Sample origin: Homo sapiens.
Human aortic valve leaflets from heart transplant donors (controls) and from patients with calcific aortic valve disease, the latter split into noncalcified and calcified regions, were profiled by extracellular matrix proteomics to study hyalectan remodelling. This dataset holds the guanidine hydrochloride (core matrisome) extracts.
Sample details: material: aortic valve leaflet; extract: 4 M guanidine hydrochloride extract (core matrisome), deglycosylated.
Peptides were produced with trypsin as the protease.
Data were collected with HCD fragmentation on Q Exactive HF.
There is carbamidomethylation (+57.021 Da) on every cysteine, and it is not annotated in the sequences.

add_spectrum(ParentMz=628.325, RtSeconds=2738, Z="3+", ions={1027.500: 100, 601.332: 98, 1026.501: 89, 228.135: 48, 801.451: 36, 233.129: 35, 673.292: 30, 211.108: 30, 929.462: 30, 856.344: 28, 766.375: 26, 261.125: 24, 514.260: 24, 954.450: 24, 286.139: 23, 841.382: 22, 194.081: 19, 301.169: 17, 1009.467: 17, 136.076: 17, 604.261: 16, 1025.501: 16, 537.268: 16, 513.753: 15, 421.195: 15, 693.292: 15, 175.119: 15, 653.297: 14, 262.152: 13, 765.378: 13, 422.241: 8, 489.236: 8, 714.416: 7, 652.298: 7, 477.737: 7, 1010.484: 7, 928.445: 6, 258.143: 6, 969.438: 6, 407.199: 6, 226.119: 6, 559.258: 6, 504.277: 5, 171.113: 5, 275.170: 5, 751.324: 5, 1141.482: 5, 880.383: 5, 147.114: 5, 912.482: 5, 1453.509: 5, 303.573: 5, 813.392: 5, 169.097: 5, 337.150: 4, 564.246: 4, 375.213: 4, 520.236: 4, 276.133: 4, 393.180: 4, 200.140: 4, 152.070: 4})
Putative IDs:
1. MCRPQPALQSLPLESR (99%)
Modifications: only the fixed ones; Molecular formula: C79H135N25O24S2; Calculated mass: 1881.9553 Da; Taxon: Homo sapiens
Peak labels:
175.119 y1
262.152 y2
504.277 y4
601.332 y5
301.169 y5²⁺
714.416 y6
801.451 y7
673.292 b5
337.150 b5²⁺
841.382 b7
421.195 b7²⁺
477.737 b8²⁺
912.482 y8-NH3
813.392 a7
Further peaks fit a co-eluting peptide: VQPYLDDFQK (2+), giving y1 147.114, b2 228.135, y2 275.170, y3 422.241, y4 537.268, y5 652.298, y6 765.378, y7 928.445, y8 1025.501